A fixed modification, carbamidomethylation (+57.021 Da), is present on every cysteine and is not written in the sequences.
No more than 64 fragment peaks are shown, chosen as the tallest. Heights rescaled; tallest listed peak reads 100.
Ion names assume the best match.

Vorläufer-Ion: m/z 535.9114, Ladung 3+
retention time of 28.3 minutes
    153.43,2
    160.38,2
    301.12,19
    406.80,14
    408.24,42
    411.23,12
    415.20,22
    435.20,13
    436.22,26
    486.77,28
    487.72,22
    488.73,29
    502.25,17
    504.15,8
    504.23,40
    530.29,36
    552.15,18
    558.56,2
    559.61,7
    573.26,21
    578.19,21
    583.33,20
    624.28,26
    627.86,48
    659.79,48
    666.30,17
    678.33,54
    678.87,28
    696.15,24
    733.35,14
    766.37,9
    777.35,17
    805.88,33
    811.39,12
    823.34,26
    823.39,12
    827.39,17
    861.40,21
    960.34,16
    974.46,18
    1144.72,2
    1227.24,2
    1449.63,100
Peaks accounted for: 583.33 y5, 827.39 y7, 487.72 y8 2+, 624.28 y10 2+, 659.79 y11 2+, 1449.63 y12, 552.15 int CM[Oxidation]ED
Best candidate: GVMALCM[Oxidation]EDGTLHR
Conf.: 0.90
Modified residues: oxidation on M7
Formula: C64H108N20O22S3
Theoretical neutral mass: 1604.7109 Da
Error: +0.9 ppm
Cleavages seen: 6 of 13
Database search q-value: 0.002
Source protein: Succinate dehydrogenase [ubiquinone] flavoprotein subunit, mitochondrial (CHLRE_14g619133v5, A8HP06)
Position in protein: 221-234
Species: Chlamydomonas reinhardtii
Measured neutral mass: 1604.712 Da
Order not fixed by the main ion series: G1-V2, L5-C6, E8-D9, G10-R14

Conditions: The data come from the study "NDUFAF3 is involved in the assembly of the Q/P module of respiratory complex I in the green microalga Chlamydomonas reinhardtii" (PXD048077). Organism of origin: Chlamydomonas reinhardtii. Conditions of this sample: material: purified mitochondria; extract: immunoprecipitation eluate. Digest: trypsin. Instrument | Q Exactive.